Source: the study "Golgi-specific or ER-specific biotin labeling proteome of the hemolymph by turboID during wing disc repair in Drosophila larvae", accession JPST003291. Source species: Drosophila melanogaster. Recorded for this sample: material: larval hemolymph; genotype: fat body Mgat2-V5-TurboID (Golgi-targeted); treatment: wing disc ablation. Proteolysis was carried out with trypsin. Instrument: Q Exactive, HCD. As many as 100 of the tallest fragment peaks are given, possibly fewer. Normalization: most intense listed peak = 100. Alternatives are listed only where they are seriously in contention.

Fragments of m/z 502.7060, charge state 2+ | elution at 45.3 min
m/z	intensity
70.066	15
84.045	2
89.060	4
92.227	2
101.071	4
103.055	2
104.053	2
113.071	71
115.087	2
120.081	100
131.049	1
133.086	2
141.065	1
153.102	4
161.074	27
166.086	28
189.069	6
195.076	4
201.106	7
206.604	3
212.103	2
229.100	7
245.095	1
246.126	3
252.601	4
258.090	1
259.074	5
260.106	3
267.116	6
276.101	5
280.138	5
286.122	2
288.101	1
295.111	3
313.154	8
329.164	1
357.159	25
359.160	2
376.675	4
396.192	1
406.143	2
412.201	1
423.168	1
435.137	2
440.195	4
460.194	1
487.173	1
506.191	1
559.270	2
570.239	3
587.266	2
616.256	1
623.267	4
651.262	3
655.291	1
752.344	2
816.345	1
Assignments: immonium P 70.066, immonium Q-NH3 84.045, immonium Q 101.071, immonium M 104.053, immonium F 120.081, a2 161.074, y1 166.086, b2 189.069, internal-MP-CO 201.106, internal-MP 229.100, internal-MQ 260.106, internal-M(ox)F-CO 267.116, internal-QM(ox) 276.101, b3 286.122, internal-M(ox)F 295.111, y2 313.154, internal-PMQ 357.159, y3-CH4SO 396.192, internal-QM(ox)F 423.168, y3 460.194, y4-H2O 570.239, internal-PMQM(ox)F 651.262, y5-CH4SO 655.291, y6-CH4SO 752.344, y6 816.345
Peptide matches:
- GMPMQM(ox)FF | 55%